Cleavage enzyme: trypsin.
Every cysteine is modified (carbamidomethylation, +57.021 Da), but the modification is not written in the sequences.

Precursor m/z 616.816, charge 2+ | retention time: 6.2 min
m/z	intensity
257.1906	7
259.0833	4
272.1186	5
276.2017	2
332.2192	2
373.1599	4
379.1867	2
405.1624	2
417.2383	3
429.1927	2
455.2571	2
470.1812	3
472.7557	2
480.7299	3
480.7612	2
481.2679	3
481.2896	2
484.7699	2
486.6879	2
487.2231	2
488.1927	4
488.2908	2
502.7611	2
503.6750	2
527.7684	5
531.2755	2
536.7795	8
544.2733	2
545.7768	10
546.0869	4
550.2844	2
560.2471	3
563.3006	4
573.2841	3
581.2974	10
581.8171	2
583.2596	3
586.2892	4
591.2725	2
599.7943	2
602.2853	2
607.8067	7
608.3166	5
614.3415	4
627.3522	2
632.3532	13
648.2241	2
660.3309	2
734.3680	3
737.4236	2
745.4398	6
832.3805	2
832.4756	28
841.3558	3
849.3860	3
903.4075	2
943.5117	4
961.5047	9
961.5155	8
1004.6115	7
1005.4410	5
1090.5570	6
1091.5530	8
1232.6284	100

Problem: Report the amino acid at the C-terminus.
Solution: K = lysine.

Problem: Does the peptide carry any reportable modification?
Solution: No.

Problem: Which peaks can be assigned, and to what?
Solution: 272.1186 -> b_3, 470.1812 -> b_5-H2O, 472.7557 -> y_8-NH3(2+), 481.2679 -> y_8(2+), 488.1927 -> b_5, 536.7795 -> y_9-H2O(2+), 545.7768 -> y_9(2+), 581.2974 -> y_10(2+), 583.2596 -> b_6-H2O, 607.8067 -> parent-H2O(2+), 608.3166 -> parent-NH3(2+), 614.3415 -> y_5-H2O, 632.3532 -> y_5, 745.4398 -> y_6, 832.4756 -> y_7, 841.3558 -> b_8-H2O, 943.5117 -> y_8-H2O, 961.5155 -> y_8, 1090.5570 -> y_9, 1091.5530 -> y_9+i, 1232.6284 -> parent

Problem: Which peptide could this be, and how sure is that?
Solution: AAEESIEEVKK, firm, 99%